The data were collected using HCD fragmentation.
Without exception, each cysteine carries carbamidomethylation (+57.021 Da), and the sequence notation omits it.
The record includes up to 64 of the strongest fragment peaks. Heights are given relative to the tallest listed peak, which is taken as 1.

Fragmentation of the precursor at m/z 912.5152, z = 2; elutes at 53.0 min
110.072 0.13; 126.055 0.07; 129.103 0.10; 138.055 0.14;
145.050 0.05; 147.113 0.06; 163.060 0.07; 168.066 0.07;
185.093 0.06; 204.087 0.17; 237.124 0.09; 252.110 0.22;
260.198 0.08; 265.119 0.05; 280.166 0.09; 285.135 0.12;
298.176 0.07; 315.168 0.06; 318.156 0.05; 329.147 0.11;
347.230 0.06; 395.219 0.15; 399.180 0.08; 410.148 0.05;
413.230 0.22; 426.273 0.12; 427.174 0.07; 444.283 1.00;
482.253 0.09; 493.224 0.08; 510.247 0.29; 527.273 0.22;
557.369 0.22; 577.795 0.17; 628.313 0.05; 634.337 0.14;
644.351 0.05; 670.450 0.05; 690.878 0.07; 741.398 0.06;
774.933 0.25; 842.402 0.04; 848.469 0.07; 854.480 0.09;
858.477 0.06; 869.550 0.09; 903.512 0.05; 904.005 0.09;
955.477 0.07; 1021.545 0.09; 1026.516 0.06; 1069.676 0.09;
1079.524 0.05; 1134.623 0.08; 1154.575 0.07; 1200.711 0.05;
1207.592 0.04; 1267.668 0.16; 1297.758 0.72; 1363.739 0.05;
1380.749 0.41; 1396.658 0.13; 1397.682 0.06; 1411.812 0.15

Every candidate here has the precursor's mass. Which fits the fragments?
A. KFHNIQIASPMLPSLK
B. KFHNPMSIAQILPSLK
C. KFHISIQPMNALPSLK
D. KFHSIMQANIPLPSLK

Best fit: B
Counting the matched b and y ions gives 15 for A, 24 for B, 14 for C and 13 for D.

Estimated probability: 99%
Peak assignments: 147.11 (y1 +K), 260.20 (y2 +L), 347.23 (y3 +S), 444.28 (y4 +P), 557.37 (y5 +L), 670.45 (y6 +I), 869.55 (y8 +AQ), 1069.68 (y10 +SI), 1200.71 (y11 +M), 1297.76 (y12 +P), 1411.81 (y13 +N), 774.93 (y14(2+) +H), 848.47 (y15(2+) +F), 413.23 (b3 +KFH), 527.27 (b4 +N), 842.40 (b7 +PMS), 955.48 (b8 +I), 1026.52 (b9 +A), 1154.58 (b10 +Q), 577.80 (b10(2+)), 1267.67 (b11 +I), 634.34 (b11(2+)), 1380.75 (b12 +L), 690.88 (b12(2+)), 129.10 (y1-H2O), 426.27 (y4-H2O), 395.22 (b3-H2O), 510.25 (b4-NH3), 903.51 (precursor-H2O(2+)), 904.01 (precursor-NH3(2+)), 185.09 (int. PS), 252.11 (int. HN), 280.17 (int. LPS-H2O), 285.14 (int. FH), 298.18 (int. LPS), 399.18 (int. FHN), 628.31 (int. PMSIAQ), 110.07 (imm(H))